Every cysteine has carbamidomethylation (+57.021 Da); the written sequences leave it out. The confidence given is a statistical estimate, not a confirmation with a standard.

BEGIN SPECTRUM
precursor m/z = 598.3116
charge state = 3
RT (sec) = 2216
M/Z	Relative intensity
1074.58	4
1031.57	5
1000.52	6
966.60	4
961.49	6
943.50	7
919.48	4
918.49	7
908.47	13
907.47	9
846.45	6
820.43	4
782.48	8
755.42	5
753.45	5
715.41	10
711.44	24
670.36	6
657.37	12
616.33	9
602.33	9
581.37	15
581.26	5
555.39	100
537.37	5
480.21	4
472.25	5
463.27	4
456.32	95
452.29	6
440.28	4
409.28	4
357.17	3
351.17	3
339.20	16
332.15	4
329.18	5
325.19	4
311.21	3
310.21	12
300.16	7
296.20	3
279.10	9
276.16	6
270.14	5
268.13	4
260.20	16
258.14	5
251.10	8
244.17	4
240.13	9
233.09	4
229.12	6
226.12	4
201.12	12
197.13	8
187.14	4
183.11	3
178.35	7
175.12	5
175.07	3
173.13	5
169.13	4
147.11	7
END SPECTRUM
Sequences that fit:
1. (carb)-QHNEKIGPMLNELAR - very weak
Matched peaks:
175.12	y1
332.15	b5-NH3++
472.25	y8++
602.33	y5
715.41	y6
846.45	y7
943.50	y8
1000.52	y9

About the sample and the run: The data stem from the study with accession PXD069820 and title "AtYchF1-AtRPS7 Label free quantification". Source organism: Arabidopsis thaliana. The sample: material: whole seedlings; time: 11 days old. The proteins were cleaved with trypsin. Mass spectrometer Orbitrap Fusion Lumos, fragmentation HCD.